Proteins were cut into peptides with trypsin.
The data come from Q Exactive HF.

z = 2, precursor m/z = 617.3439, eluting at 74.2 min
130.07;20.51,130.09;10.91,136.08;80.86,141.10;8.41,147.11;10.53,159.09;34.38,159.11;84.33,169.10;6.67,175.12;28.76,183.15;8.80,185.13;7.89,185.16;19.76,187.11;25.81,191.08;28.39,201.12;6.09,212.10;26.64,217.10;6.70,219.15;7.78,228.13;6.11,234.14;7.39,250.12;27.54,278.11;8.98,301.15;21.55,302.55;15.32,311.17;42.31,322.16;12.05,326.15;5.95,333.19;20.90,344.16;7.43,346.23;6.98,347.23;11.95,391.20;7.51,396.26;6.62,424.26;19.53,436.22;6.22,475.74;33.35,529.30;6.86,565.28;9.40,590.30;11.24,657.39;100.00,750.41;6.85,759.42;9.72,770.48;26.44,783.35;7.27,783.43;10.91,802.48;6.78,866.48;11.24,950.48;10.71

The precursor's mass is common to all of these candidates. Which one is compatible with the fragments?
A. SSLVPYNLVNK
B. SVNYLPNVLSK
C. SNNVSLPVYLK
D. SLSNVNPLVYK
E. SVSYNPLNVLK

B
Tally of matched b and y ions: 2 for A, 7 for B, 1 for C, 2 for D and 2 for E.

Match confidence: near certain
Interpreted peaks: 130.09 is y1-NH3+; 136.08 is immonium Y; 147.11 is y1+; 159.11 is a2+; 169.10 is b2-H2O+; 187.11 is b2+; 201.12 is LS internal; 212.10 is PN internal; 234.14 is y2+; 250.12 is NY-CO internal; 278.11 is NY internal; 301.15 is b3+; 311.17 is PNV internal; 347.23 is y3+; 391.20 is NYL internal; 424.26 is LPNV internal; 657.39 is y6+; 770.48 is y7+